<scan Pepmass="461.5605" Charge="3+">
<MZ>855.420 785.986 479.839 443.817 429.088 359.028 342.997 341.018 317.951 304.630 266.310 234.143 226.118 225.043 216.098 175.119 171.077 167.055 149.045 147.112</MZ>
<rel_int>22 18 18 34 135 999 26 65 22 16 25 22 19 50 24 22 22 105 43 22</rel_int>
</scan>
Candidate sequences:
1. NTSPQGVHNDVSK - 90%
Modified residues: none; Chemical formula: C56H91N19O22; Calculated mass: 1381.6586 Da; Error: +0.8 ppm; Cleavages seen: 4 of 12; Protein's organism: Homo sapiens; Order not shown by the fragments: N1-T2, S3-Q5, G6-V11
Assigned peaks: 147.112 -> y1, 216.098 -> b2, 234.143 -> y2, 855.420 -> y8

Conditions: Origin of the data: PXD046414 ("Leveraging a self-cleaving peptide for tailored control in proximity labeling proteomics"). In terms of species, the sample is from Homo sapiens. The sample: material: cells; extract: streptavidin pull-down of biotinylated proteins. Protease: trypsin. Instrument for these spectra: Q Exactive HF. The software merged each recognised isotope cluster into one peak at charge 1.